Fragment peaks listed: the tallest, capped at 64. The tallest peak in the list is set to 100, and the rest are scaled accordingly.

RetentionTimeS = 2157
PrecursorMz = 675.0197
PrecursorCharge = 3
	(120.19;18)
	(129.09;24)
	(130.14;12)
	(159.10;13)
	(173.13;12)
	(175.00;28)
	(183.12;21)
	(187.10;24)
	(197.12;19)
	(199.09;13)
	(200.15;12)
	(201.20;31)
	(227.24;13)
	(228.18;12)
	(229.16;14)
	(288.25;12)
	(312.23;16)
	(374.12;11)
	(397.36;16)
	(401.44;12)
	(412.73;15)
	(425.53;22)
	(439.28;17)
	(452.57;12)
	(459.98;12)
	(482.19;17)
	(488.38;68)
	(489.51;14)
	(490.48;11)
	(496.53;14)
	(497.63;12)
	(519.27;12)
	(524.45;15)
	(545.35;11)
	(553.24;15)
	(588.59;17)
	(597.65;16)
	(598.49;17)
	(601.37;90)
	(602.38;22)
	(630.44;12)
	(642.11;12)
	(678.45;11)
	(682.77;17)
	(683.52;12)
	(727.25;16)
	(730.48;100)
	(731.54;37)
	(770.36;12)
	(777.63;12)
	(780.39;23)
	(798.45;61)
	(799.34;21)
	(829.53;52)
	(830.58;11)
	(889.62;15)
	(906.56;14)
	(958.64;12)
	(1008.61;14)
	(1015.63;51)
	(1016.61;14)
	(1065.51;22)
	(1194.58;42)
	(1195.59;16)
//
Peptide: SGTAESHGAPLGEVEISLIR
P(correct): 0.99
Intensity explained: 60%
Bonds covered: 12 of 19
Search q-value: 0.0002
From protein: Transketolase (tkt, P57195)
Protein positions: 255-274
Neutral mass: 2022.037 Da
Order not shown by the fragments: S1-T3, A4-G8, P10-L11
Peak labels: 175.00 y1 | 288.25 y2 | 401.44 y3 | 201.20 y3^2 | 488.38 y4 | 601.37 y5 | 730.48 y6 | 829.53 y7 | 958.64 y8 | 1015.63 y9 | 889.62 y17^2 | 727.25 b8 | 798.45 b9 | 1008.61 b11 | 1065.51 b12 | 1194.58 b13 | 780.39 b9-H2O | 439.28 b10-H2O^2 | 524.45 b12-H2O^2 | 770.36 a9 | 489.51 y4 M+1 | 602.38 y5 M+1 | 731.54 y6 M+1 | 799.34 b9 M+1 | 830.58 y7 M+1 | 1016.61 y9 M+1 | 1195.59 b13 M+1

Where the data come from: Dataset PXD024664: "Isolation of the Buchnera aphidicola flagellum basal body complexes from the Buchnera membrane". The specimen is from Buchnera aphidicola str. APS (Acyrthosiphon pisum). Sample details: strain: APS (symbiont of Acyrthosiphon pisum); material: Buchnera cells isolated from pea aphids; host: Acyrthosiphon pisum line LSR1, 4th instar. For digestion, trypsin was used. Acquired on Orbitrap Fusion. Low-resolution MS/MS; allow 0.5 m/z on fragment masses.